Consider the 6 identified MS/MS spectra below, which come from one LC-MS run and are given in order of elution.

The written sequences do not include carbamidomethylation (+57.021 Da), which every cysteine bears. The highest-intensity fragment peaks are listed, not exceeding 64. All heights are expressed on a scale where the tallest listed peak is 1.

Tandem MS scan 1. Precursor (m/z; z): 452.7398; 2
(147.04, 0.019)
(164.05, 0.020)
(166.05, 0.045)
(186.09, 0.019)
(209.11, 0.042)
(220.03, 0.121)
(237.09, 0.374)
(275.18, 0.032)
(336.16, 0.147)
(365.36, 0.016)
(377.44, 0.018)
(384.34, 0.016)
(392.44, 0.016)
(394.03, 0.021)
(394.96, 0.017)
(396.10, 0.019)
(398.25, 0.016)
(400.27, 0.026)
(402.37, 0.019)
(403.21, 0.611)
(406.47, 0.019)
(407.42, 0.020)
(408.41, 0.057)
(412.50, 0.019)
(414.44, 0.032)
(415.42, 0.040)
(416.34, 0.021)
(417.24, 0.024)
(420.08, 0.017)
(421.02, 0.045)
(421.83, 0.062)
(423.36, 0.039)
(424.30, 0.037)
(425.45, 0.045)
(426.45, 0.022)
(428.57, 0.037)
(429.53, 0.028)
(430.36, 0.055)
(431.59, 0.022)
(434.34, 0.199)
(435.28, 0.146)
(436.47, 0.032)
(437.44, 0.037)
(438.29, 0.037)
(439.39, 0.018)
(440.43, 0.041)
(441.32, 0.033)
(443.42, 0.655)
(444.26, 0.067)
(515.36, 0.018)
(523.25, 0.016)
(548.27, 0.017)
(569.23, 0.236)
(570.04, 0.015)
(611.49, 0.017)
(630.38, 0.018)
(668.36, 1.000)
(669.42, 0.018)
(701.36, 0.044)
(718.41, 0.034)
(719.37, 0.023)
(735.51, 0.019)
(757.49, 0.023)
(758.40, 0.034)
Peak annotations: 209.11 a2; 220.03 y4++ or b2-NH3; 237.09 b2; 275.18 y3; 336.16 b3; 403.21 y7++; 443.42 precursor-H2O++; 569.23 y5; 570.04 y5 isotope; 668.36 y6; 669.42 y6 isotope; 701.36 b6; 758.40 b7
Putative peptide: VHVMYAGK [secure]
PTMs: none | Cleavages seen: 6 of 7

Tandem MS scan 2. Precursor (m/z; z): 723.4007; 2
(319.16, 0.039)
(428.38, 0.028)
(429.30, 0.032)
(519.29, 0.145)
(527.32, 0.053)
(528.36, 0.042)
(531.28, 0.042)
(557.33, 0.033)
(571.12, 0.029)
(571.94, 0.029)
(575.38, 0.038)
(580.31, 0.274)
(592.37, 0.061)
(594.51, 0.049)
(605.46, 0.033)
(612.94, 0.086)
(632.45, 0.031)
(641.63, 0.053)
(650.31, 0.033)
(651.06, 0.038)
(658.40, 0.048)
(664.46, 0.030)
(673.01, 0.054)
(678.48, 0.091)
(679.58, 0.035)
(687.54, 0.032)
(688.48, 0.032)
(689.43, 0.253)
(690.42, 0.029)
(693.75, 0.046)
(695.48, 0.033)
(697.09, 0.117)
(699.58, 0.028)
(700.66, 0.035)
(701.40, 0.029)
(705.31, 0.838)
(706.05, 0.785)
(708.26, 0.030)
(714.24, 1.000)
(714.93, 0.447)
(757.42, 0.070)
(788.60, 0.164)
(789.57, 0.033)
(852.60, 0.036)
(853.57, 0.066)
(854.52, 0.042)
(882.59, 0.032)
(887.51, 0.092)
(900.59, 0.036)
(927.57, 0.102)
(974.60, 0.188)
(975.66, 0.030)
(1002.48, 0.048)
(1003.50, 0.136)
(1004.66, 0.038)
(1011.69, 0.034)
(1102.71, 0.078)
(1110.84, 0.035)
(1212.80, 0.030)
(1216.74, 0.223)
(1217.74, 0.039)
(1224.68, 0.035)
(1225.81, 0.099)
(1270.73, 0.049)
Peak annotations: 519.29 y5; 531.28 a5; 632.45 y6; 658.40 b6; 673.01 y13++; 689.43 y7; 690.42 y7 isotope; 714.24 precursor-H2O++; 757.42 b7; 788.60 y8; 789.57 y8 isotope; 887.51 y9; 927.57 b9; 974.60 y10; 975.66 y10 isotope; 1102.71 y11; 1212.80 b12; 1216.74 y12; 1217.74 y12 isotope
Putative peptide: TKNQSVVGIGEVSK [secure]
PTMs: none | Cleavages seen: 10 of 13

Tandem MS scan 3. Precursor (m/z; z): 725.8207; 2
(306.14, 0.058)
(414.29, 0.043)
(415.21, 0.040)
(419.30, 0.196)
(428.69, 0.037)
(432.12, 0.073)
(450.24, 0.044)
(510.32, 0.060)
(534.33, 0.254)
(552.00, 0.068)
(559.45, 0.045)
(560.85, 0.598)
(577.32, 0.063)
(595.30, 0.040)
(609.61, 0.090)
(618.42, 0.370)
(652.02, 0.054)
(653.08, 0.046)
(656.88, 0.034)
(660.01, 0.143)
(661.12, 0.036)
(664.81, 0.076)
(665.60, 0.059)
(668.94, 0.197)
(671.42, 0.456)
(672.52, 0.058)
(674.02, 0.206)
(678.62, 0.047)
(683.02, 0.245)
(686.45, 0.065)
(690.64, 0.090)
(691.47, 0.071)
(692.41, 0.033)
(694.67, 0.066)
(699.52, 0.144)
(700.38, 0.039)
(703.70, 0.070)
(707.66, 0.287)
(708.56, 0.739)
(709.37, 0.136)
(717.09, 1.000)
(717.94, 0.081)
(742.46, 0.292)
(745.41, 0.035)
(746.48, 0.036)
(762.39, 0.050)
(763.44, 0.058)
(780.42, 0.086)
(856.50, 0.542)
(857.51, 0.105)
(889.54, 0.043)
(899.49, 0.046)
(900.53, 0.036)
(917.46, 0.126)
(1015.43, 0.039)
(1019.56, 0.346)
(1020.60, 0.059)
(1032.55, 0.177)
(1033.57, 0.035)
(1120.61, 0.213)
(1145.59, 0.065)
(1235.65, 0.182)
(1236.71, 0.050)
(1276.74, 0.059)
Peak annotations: 306.14 y2; 414.29 b4-H2O; 419.30 y3; 432.12 b4; 510.32 y8++; 534.33 y4; 560.85 y9++; 577.32 b5-H2O; 595.30 b5; 618.42 y10++; 660.01 y11-H2O++; 668.94 y11++; 671.42 y5; 672.52 y5 isotope; 709.37 b6; 717.09 precursor-H2O++; 742.46 y6; 762.39 b7-H2O; 763.44 b7-NH3; 780.42 b7; 856.50 y7; 857.51 y7 isotope; 889.54 a8; 899.49 b8-H2O; 917.46 b8; 1015.43 b9-NH3; 1019.56 y8; 1020.60 y8 isotope; 1032.55 b9; 1033.57 b9 isotope; 1120.61 y9; 1145.59 b10; 1235.65 y10; 1236.71 y10 isotope; 1276.74 b11
Putative peptide: NTDTYNAHDIMR [secure]
PTMs: none | Cleavages seen: 11 of 11

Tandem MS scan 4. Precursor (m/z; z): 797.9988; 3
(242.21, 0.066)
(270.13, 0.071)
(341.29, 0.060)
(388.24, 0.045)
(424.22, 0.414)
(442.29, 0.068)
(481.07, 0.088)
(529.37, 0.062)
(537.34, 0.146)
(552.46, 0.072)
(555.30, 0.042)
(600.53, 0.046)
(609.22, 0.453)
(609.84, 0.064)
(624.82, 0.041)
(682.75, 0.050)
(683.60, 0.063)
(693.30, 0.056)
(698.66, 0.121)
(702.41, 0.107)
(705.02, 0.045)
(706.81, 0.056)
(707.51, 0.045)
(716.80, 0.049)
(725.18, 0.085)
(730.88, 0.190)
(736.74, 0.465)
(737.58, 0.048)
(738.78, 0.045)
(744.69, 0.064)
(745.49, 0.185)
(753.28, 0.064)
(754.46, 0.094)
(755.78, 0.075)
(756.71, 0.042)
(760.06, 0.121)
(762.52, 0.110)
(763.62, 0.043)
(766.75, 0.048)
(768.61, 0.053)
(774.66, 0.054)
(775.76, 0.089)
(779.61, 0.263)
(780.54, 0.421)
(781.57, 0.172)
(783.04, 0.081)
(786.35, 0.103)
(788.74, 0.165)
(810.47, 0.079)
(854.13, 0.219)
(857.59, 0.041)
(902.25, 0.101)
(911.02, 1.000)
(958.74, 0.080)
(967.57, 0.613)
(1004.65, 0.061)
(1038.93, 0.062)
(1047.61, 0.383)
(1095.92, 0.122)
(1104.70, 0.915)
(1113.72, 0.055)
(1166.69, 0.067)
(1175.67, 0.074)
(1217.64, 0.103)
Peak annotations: 481.07 y7++; 555.30 b5-NH3; 609.22 y9++; 698.66 y17+++; 702.41 y11++; 716.80 b13++; 736.74 y18+++; 760.06 y12++; 810.47 y13++; 854.13 y14++; 911.02 y15++; 967.57 y16++; 1047.61 y17++; 1095.92 y18-NH3++ or y18-H2O++; 1104.70 y18++; 1175.67 b11; 1217.64 y9
Putative peptide: AINCLNSTDGEPCNECHICK [secure]
PTMs: only the fixed ones | Cleavages seen: 10 of 19

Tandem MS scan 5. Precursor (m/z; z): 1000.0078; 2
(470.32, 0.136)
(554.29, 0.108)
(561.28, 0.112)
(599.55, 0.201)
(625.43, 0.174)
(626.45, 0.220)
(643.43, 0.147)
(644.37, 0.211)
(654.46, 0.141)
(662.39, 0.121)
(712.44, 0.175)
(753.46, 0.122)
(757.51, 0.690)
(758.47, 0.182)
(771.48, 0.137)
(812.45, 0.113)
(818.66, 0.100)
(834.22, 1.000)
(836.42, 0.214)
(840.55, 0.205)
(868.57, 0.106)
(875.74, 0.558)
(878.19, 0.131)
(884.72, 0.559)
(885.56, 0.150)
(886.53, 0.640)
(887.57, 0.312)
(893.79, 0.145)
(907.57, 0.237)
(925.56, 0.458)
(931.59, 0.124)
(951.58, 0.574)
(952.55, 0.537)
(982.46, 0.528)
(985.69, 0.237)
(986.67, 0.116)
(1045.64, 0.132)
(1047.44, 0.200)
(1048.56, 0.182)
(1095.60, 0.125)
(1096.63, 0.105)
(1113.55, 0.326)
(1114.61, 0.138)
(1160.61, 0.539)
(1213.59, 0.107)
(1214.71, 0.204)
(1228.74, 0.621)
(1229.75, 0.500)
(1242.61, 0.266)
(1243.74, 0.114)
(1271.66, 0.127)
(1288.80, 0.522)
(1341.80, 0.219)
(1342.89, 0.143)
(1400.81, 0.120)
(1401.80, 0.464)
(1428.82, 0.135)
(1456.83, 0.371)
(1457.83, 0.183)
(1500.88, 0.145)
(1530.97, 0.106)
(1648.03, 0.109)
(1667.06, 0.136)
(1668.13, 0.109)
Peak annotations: 561.28 y5; 643.43 y6-NH3; 753.46 b7-H2O; 757.51 y7; 758.47 y7 isotope; 771.48 b7; 834.22 y15++; 868.57 y8-H2O or b8-H2O; 884.72 y16++; 886.53 y8; 887.57 y8 isotope; 985.69 y9; 986.67 y9 isotope; 1095.60 b10-H2O; 1096.63 b10-H2O isotope; 1113.55 b10 or y10; 1228.74 y11; 1229.75 y11 isotope; 1242.61 b11; 1243.74 b11 isotope; 1341.80 y12; 1342.89 y12 isotope; 1456.83 y13; 1457.83 y13 isotope; 1667.06 y15; 1668.13 y15 isotope
Putative peptide: ACTPIDIDQVEPVSDIVK [secure]
PTMs: only the fixed ones | Cleavages seen: 9 of 17

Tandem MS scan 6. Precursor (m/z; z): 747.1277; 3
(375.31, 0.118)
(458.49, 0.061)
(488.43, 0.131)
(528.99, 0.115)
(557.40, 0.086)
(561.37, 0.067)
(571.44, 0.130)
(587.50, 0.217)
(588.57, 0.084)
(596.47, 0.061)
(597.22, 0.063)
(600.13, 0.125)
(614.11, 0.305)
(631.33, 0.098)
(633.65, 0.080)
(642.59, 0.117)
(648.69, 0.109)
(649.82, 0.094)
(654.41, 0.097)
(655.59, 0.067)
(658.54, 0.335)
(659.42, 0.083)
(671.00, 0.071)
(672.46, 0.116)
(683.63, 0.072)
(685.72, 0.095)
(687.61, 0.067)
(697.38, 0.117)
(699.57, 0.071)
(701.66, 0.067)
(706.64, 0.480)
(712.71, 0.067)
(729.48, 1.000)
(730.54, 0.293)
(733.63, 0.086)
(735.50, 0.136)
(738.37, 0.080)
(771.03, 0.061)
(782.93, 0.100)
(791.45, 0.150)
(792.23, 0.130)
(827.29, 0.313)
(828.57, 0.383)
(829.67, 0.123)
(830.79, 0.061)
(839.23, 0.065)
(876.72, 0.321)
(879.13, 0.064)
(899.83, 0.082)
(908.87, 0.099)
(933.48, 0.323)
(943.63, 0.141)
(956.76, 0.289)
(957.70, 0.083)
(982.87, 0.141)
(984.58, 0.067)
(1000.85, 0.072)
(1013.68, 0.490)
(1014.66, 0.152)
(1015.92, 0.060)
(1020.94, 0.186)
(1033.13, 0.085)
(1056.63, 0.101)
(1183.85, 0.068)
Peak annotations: 375.31 y3; 488.43 y4; 528.99 b10++; 557.40 b11++; 587.50 y5; 588.57 y5 isotope; 614.11 b12++; 631.33 b6; 633.65 b13-H2O++; 642.59 b13++; 658.54 y6; 659.42 y6 isotope; 671.00 b14++; 706.64 b15++; 729.48 y7; 730.54 y7 isotope; 791.45 b17++; 827.29 b18++; 828.57 y8; 829.67 y8 isotope; 876.72 b19++; 933.48 b20++; 943.63 b9; 956.76 y10; 957.70 y10 isotope; 982.87 b21++; 1013.68 y11; 1014.66 y11 isotope; 1020.94 y21++; 1033.13 b22++; 1056.63 b10; 1183.85 y13
Putative peptide: AKGNLFKAILGIGGAVAAVLVTR [secure]
PTMs: none | Cleavages seen: 16 of 22

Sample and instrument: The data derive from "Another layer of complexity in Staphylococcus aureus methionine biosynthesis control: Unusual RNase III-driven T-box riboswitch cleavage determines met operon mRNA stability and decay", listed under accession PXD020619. Organism: Staphylococcus aureus subsp. aureus str. Newman. For digestion, trypsin was used. Fragmentation | CID. Fragment m/z values are accurate only to about 0.5.